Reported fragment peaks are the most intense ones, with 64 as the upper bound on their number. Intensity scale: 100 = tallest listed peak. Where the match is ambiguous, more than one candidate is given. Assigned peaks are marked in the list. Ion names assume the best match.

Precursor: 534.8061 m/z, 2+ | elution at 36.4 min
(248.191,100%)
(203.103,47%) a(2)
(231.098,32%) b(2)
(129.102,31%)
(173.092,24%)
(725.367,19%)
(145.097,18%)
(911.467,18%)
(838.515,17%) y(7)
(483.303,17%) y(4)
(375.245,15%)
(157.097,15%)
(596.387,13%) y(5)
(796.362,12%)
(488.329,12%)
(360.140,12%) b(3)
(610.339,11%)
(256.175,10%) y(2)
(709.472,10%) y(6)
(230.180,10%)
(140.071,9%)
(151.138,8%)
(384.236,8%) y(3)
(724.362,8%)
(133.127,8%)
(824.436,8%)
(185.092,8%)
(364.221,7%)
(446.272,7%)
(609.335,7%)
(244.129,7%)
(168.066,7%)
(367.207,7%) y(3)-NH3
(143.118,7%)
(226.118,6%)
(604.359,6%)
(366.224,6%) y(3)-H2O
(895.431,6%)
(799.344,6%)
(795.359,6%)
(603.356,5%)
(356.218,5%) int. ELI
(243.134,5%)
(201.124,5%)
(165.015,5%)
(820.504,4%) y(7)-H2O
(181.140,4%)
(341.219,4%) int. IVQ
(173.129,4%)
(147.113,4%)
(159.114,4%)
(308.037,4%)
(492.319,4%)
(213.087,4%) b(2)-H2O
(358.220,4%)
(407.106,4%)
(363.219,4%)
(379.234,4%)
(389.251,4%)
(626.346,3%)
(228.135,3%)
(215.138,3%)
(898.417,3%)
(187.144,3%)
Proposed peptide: TEELIVQTK(+8) (almost certain)
PTMs: a heavy SILAC label on K9
Mass error: +2.1 ppm
Explained intensity: 29%
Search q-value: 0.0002
Taxon: Homo sapiens

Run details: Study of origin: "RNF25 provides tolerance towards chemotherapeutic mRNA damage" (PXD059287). The sample is from Homo sapiens. Recorded for this sample: strain: HAP1; material: cells; dose: 5 µM; time: 4 hours; extract: diGly (ubiquitin remnant) peptide enrichment. The enzyme used for digestion was trypsin. Acquired on Q Exactive Plus with HCD.